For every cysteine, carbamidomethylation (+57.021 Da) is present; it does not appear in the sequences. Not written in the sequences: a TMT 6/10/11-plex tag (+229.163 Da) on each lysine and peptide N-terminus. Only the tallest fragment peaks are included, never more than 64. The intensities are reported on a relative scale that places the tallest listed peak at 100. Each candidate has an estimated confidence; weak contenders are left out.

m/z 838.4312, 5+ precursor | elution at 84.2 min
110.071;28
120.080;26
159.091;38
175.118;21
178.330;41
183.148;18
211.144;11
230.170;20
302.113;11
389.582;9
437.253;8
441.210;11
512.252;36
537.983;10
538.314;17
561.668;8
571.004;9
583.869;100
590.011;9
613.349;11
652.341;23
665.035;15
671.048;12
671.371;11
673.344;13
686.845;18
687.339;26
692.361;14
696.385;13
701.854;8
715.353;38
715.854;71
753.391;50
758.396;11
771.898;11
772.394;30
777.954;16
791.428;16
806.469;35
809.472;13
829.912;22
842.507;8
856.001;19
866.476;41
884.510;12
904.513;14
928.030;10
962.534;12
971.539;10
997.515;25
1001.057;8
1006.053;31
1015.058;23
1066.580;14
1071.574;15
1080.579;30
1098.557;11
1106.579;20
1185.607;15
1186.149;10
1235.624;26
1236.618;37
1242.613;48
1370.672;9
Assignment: EHSLIKPYQGVGSSSMPLWDFQGSTMLTSQYVR
Assignment confidence: 99%
Molecular formula: C182[13C]8H293N45[15N]2O55S2
Calculated monoisotopic mass: 4187.1226 Da
Explained intensity: 61%
Cleavages seen: 21 of 32
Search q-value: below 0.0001
From protein: Vesicular integral-membrane protein VIP36 (LMAN2, Q12907)
Location: 57-89
Species: Homo sapiens
Fragment annotation: 110.071 imm(H), 120.080 imm(F), 159.091 imm(W), 175.118 y1, 183.148 int(PL-CO), 211.144 int(PL), 230.170 whole tag, 302.113 int(WD), 389.582 b6(3+), 437.253 y3, 512.252 int(PLWD), 537.983 b10(3+), 538.314 b10(3+) 13C, 571.004 b11(3+), 583.869 b6(2+), 590.011 b12(3+), 652.341 y5, 696.385 b4, 753.391 y6, 777.954 b9(2+), 806.469 b10(2+), 809.472 b5, 856.001 b11(2+), 866.476 y7, 884.510 b12(2+), 928.030 b13(2+), 962.534 b14-H2O(2+), 971.539 b14(2+), 997.515 y8, 1006.053 b15-H2O(2+), 1015.058 b15(2+), 1071.574 b16-H2O(2+), 1080.579 b16(2+), 1098.557 y9, 1185.607 y10, 1242.613 y11, 1370.672 y12

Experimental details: Species sampled: Homo sapiens. Conditions of this sample: material: cultured cells. Cleavage enzyme: trypsin. Spectra were recorded on Orbitrap Fusion Lumos using HCD fragmentation.